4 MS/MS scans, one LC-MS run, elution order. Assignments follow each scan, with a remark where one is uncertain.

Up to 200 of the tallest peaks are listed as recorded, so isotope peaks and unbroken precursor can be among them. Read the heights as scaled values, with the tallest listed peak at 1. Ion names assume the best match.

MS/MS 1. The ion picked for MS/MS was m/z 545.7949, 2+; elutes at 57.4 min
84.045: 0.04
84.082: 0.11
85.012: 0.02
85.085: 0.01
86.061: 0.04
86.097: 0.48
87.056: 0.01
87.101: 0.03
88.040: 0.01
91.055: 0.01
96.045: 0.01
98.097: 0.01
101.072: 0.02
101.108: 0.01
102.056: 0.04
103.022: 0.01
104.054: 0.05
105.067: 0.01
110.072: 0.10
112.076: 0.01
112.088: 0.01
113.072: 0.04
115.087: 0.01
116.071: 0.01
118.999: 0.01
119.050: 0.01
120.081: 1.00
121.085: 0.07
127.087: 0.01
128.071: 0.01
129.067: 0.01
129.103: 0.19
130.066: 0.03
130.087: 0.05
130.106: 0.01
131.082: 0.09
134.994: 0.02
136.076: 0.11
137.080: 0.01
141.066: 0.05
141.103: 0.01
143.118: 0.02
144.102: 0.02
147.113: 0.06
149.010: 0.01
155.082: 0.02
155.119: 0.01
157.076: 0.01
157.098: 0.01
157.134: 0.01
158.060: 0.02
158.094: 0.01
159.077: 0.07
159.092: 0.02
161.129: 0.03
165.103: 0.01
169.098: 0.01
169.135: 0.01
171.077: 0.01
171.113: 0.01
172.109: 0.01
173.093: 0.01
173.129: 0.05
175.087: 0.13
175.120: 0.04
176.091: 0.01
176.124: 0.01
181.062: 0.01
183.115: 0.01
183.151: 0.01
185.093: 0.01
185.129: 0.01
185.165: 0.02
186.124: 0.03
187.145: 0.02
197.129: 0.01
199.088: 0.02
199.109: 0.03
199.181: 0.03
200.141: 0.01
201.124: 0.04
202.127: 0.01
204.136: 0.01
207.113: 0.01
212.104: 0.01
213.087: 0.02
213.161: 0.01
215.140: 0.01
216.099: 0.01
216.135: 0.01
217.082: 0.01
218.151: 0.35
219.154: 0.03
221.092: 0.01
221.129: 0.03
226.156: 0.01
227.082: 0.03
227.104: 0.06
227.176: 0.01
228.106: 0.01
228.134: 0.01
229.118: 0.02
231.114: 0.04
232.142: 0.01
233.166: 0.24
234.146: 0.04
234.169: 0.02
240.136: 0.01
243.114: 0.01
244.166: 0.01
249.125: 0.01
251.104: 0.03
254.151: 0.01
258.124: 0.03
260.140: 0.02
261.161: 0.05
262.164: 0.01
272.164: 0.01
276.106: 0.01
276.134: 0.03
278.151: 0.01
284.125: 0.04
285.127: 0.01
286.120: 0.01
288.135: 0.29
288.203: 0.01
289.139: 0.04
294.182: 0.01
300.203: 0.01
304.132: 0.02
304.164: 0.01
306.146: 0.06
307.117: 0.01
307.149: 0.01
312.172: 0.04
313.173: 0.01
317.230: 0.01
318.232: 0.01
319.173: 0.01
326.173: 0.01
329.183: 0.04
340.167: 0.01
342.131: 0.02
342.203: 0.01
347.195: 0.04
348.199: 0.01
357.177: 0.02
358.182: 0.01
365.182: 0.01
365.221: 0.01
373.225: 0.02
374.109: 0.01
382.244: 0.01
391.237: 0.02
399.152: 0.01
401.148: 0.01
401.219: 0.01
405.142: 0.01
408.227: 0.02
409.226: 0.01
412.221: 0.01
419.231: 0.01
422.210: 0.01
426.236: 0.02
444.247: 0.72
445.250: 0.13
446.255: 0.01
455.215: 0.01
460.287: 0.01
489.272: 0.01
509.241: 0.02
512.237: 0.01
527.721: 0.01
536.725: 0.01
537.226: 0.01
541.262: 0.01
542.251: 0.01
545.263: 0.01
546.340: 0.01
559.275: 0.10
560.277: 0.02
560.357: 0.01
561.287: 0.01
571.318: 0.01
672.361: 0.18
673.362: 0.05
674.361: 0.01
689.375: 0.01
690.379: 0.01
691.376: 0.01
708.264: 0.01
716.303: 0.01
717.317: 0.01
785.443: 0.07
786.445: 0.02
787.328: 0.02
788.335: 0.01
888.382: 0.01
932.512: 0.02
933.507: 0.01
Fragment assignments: 147.113 [y1], 204.136 [y2], 347.195 [y3], 444.247 [y4], 559.275 [y5], 672.361 [y6], 785.443 [y7], 932.512 [y8], 159.077 [b2], 306.146 [b3], 419.231 [b4], 129.103 [y1-H2O], 130.087 [y1-NH3], 186.124 [y2-H2O], 329.183 [y3-H2O], 426.236 [y4-H2O], 541.262 [y5-H2O], 542.251 [y5-NH3], 141.066 [b2-H2O], 288.135 [b3-H2O], 401.219 [b4-H2O], 131.082 [a2], 278.151 [a3], 391.237 [a4], 185.093 [internal DP-CO], 199.181 [internal II-CO], 201.124 [internal ID-CO], 213.087 [internal DP], 221.129 [internal TF-CO], 227.176 [internal II], 229.118 [internal ID], 231.114 [internal TF-H2O], 233.166 [internal FI-CO], 249.125 [internal TF], 261.161 [internal FI], 326.173 [internal IDP], 342.203 [internal IID], 489.272 [internal FIID], 84.082 [imm(K-NH3)], 86.097 [imm(L/I)], 88.040 [imm(D)], 101.108 [imm(K)], 120.081 [imm(F)], 85.085 [imm(K-NH3) M+1], 87.101 [imm(L/I) M+1], 121.085 [imm(F) M+1], 130.106 [y1-H2O M+1], 202.127 [internal ID-CO M+1], 234.169 [internal FI-CO M+1], 262.164 [internal FI M+1], 289.139 [b3-H2O M+1], 307.149 [b3 M+1], 348.199 [y3 M+1], 445.250 [y4 M+1], 446.255 [y4 M+2], 560.277 [y5 M+1], 673.362 [y6 M+1], 674.361 [y6 M+2], 786.445 [y7 M+1]
Putative peptide: GTFIIDPE[Methyl]GK
Estimated probability: 55%
Lower-ranked matches: GTFIIDPEGK[Methyl] 5%
The site of the modification is ambiguous.

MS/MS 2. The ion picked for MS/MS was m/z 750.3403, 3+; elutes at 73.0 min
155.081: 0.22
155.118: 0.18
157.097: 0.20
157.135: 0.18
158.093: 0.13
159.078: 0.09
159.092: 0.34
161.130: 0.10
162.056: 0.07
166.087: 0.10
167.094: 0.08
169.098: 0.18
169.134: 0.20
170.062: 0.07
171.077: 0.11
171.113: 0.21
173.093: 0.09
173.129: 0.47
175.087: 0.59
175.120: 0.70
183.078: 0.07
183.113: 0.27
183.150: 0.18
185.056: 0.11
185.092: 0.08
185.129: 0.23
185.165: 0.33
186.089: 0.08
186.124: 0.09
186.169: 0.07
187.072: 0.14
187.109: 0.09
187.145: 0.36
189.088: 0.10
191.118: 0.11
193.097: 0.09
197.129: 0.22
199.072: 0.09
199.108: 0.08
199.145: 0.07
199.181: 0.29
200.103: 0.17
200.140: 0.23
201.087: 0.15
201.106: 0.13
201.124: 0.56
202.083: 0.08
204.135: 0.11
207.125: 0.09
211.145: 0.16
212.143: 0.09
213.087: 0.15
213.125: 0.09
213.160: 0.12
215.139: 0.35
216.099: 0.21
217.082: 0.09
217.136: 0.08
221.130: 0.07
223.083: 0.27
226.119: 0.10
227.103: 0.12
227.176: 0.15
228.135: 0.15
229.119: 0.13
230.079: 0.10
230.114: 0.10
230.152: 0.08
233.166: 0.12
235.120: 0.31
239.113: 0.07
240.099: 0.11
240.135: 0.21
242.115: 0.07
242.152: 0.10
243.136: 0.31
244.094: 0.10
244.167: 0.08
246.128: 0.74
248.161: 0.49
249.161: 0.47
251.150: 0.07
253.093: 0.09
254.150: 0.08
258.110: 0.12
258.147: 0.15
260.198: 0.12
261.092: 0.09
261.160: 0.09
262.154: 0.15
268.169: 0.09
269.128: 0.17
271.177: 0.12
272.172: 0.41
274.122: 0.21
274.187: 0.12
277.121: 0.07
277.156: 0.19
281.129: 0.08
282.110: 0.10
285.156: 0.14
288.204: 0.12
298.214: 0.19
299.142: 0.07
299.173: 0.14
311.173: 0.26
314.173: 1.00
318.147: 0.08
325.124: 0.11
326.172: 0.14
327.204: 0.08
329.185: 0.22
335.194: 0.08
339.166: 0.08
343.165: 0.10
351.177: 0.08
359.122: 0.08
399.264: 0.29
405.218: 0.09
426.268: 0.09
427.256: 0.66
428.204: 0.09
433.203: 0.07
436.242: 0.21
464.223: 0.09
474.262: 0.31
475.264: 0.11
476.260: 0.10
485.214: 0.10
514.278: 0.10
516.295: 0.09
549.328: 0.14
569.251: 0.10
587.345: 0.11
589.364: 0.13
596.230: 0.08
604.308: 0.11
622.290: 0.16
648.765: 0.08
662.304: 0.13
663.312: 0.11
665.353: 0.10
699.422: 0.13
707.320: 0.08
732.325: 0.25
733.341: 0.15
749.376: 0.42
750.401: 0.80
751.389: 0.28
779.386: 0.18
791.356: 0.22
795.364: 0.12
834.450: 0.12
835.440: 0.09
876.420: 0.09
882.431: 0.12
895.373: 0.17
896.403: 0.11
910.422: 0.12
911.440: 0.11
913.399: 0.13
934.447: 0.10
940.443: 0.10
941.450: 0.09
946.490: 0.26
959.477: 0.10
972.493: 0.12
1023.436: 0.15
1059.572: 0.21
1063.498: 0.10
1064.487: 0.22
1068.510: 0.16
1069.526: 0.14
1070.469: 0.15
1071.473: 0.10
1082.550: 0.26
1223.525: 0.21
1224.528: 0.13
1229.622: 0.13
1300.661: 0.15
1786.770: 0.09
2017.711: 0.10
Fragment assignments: 248.161 [y2], 335.194 [y3], 436.242 [y4], 549.328 [y5], 779.386 [y7], 910.422 [y8], 1070.469 [y9], 274.122 [b2], 662.304 [b6], 1064.487 [b9], 230.152 [y2-H2O], 159.092 [y3-H2O^2], 246.128 [a2], 663.312 [b6 M+1], 1071.473 [y9 M+1]
Putative peptide: C[Carbamidomethyl]IPHPGIC[Carbamidomethyl]EIC[Carbamidomethyl]MDDITSTK picked at isotope +2
Estimated probability: 80%

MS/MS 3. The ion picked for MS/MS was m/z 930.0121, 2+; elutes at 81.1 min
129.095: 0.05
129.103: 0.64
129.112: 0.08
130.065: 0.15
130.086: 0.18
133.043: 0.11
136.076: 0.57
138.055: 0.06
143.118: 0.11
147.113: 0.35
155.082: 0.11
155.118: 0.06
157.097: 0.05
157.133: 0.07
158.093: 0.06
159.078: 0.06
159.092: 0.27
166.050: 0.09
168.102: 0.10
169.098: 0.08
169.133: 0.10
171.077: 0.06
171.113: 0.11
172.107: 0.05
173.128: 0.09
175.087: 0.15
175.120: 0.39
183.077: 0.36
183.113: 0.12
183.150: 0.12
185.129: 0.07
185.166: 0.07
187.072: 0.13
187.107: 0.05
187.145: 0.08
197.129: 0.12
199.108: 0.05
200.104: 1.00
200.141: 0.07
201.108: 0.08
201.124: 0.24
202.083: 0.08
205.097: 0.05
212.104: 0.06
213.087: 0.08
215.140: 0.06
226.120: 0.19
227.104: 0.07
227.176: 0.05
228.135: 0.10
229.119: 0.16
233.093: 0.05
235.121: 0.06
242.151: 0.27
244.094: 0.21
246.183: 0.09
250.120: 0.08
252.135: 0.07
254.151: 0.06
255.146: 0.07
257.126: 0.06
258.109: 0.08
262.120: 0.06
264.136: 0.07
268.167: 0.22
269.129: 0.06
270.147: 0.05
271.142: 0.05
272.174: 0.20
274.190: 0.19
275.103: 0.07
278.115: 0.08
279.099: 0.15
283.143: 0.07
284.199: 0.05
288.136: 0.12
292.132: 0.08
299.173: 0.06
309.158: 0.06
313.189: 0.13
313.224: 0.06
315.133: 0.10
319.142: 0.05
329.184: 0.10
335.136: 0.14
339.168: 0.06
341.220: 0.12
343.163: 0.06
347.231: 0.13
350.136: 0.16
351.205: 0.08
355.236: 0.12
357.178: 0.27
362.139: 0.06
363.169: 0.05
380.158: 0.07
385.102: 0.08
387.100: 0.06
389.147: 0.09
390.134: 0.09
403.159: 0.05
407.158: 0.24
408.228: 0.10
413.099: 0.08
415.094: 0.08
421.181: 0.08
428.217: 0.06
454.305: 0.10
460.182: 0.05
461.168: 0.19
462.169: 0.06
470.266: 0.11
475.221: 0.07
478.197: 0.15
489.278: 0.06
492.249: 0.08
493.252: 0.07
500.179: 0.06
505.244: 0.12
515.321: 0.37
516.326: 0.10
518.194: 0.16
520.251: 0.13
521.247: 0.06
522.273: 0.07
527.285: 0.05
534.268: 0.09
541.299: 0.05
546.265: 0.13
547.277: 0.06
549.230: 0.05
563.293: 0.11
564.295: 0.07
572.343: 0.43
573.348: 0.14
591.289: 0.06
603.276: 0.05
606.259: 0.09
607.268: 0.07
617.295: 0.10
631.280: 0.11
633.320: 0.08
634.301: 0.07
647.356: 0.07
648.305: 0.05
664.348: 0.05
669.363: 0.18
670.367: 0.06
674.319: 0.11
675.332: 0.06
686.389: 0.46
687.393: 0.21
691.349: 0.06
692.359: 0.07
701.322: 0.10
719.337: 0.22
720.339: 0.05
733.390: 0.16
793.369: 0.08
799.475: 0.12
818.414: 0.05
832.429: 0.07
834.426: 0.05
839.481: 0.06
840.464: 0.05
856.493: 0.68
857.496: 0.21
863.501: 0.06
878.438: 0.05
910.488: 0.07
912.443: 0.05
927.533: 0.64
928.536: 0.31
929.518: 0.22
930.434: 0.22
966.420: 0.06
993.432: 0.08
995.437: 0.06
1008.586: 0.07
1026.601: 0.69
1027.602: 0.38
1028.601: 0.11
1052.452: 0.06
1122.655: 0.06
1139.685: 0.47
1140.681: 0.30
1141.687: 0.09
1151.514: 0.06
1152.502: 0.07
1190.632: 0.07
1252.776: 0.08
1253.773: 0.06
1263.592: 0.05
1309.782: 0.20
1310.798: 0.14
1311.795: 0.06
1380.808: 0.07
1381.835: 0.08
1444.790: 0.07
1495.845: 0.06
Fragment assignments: 147.113 [y1], 246.183 [y2], 347.231 [y3], 515.321 [y5], 572.343 [y6], 686.389 [y7], 799.475 [y8], 856.493 [y9], 927.533 [y10], 1026.601 [y11], 1139.685 [y12], 1252.776 [y13], 1309.782 [y14], 1495.845 [y16], 200.104 [b2], 363.169 [b3], 478.197 [b4], 549.230 [b5], 606.259 [b6], 719.337 [b7], 832.429 [b8], 129.103 [y1-H2O], 130.086 [y1-NH3], 669.363 [y7-NH3], 1008.586 [y11-H2O], 1122.655 [y12-NH3], 183.077 [b2-NH3], 460.182 [b4-H2O], 461.168 [b4-NH3], 701.322 [b7-H2O], 172.107 [a2], 691.349 [a7], 929.518 [prec^2], 143.118 [internal GL-CO], 155.082 [internal GP], 159.078 [internal DA-CO], 169.098 [internal PA], 171.113 [internal GL], 173.128 [internal TV-CO], 183.113 [internal TV-H2O], 187.072 [internal DA], 200.141 [internal IN-CO], 201.124 [internal TV], 226.120 [internal GPA], 227.176 [internal LI], 228.135 [internal IN], 242.151 [internal AGL], 244.094 [internal DAG], 252.135 [internal PAT-H2O], 264.136 [internal QY-CO], 269.129 [internal NGP], 270.147 [internal PAT], 279.099 [internal YD], 284.199 [internal GLI], 292.132 [internal QY], 341.220 [internal IVAG], 350.136 [internal YDA], 355.236 [internal AGLI], 357.178 [internal DAGL], 407.158 [internal QYD], 136.076 [imm(Y)], 201.108 [b2 M+1], 462.169 [b4-NH3 M+1], 516.326 [y5 M+1], 573.348 [y6 M+1], 670.367 [y7-NH3 M+1], 687.393 [y7 M+1], 692.359 [a7 M+1], 720.339 [b7 M+1], 857.496 [y9 M+1], 928.536 [y10 M+1], 1027.602 [y11 M+1], 1028.601 [y11 M+2], 1140.681 [y12 M+1], 1141.687 [y12 M+2], 1253.773 [y13 M+1]
Putative peptide: AQYDAGLIVAGINGPATVK picked at isotope +1
Estimated probability: 99%

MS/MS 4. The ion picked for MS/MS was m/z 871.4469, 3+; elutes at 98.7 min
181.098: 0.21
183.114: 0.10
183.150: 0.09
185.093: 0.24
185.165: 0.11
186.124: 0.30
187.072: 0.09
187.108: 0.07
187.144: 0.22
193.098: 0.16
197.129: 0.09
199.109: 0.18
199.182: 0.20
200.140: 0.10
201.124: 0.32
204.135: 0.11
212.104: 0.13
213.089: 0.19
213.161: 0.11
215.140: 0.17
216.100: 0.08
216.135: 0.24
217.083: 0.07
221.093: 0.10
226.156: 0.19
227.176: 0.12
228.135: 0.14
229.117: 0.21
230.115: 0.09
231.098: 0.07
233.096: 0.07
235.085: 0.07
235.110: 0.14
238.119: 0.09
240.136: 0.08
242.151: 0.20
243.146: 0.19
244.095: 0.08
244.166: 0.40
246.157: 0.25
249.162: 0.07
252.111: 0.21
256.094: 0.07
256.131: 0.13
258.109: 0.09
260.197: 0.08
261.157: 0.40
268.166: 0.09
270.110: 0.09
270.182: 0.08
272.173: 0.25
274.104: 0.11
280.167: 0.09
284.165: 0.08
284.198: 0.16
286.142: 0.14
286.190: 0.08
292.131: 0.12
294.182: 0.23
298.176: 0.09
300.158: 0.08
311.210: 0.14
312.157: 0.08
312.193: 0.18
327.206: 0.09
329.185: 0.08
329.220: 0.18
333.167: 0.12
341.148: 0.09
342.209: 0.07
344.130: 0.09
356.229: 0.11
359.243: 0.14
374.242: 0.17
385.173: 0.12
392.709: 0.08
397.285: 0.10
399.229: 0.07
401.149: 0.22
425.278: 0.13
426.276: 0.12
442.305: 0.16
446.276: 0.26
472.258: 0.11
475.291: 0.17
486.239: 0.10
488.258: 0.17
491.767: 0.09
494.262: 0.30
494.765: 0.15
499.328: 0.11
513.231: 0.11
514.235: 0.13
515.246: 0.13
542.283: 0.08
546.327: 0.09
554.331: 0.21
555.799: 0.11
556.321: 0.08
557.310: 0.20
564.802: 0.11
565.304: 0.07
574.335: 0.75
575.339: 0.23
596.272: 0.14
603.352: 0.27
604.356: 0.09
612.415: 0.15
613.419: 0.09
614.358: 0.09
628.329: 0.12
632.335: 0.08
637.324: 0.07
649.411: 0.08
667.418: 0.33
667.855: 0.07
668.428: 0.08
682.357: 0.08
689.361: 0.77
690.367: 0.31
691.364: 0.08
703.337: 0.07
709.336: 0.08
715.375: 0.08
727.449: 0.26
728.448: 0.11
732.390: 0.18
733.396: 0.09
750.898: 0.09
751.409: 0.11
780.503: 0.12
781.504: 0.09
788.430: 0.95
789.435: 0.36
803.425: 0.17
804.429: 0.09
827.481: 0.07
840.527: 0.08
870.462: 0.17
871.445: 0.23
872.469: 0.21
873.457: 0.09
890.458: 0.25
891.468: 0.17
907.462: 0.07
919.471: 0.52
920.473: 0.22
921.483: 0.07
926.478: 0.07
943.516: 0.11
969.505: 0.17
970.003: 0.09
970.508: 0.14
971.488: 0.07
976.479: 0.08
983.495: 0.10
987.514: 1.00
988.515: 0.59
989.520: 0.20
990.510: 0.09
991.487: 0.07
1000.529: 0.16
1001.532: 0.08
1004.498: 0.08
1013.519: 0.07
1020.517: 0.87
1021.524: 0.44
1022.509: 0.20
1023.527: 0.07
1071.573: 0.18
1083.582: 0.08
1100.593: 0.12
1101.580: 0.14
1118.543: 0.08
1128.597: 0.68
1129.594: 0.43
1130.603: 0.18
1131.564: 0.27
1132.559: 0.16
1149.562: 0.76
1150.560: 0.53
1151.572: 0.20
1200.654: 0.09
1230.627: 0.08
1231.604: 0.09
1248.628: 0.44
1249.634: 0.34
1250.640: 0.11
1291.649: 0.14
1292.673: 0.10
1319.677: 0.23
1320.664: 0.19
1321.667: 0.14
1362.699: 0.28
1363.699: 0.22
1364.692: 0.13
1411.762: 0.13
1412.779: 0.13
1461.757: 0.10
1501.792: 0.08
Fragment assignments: 246.157 [y2], 359.243 [y3], 446.276 [y4], 574.335 [y5], 689.361 [y6], 788.430 [y7], 919.471 [y8], 1020.517 [y9], 1149.562 [y10], 1248.628 [y11], 1319.677 [y12], 226.156 [b2], 327.206 [b3], 426.276 [b4], 614.358 [b6], 943.516 [b9], 472.258 [b9^2], 1000.529 [b10], 1071.573 [b11], 1128.597 [b12], 564.802 [b12^2], 1291.649 [b13], 1362.699 [b14], 1461.757 [b15], 556.321 [y5-H2O], 557.310 [y5-NH3], 1131.564 [y10-H2O], 1230.627 [y11-H2O], 1231.604 [y11-NH3], 399.229 [b8-NH3^2], 926.478 [b9-NH3], 491.767 [b10-H2O^2], 555.799 [b12-H2O^2], 637.324 [b13-H2O^2], 1100.593 [a12], 181.098 [internal PT-H2O], 183.114 [internal TV-H2O], 187.072 [internal EG], 187.108 [internal VS], 187.144 [internal TL-CO], 193.098 [internal GY-CO], 197.129 [internal TL-H2O], 199.109 [internal PT], 201.124 [internal TV], 213.089 [internal ET-H2O], 215.140 [internal TL], 216.100 [internal QS], 217.083 [internal SE], 221.093 [internal GY], 229.117 [internal VE], 231.098 [internal ET], 233.096 [internal TM], 235.110 [internal YA], 244.095 [internal DQ], 256.094 [internal SEG-H2O], 258.109 [internal EGA], 274.104 [internal SEG], 280.167 [internal PTV-H2O], 292.131 [internal AGY], 298.176 [internal PTV], 300.158 [internal AVE], 329.185 [internal QSI], 565.304 [b12^2 M+1], 575.339 [y5 M+1], 690.367 [y6 M+1], 691.364 [y6 M+2], 789.435 [y7 M+1], 920.473 [y8 M+1], 921.483 [y8 M+2], 1001.532 [b10 M+1], 1021.524 [y9 M+1], 1129.594 [b12 M+1], 1130.603 [b12 M+2], 1132.559 [y10-H2O M+1], 1150.560 [y10 M+1], 1151.572 [y10 M+2], 1249.634 [y11 M+1], 1250.640 [y11 M+2], 1363.699 [b14 M+1], 1364.692 [b14 M+2]
Putative peptide: KPTVSTLSEGAGYAVETMVDQSIAR picked at isotope +2
Estimated probability: 99%

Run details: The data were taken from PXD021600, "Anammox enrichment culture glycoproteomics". The study's record names Candidatus Kuenenia stuttgartensis and Candidatus Brocadia sapporoensis. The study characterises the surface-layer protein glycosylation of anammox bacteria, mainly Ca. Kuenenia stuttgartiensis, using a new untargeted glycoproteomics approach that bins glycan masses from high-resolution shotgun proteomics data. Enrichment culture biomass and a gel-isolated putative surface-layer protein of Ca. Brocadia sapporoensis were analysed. Conditions of this sample: material: enrichment culture biomass. Digestion enzyme: trypsin. Data were collected with HCD fragmentation on Q Exactive.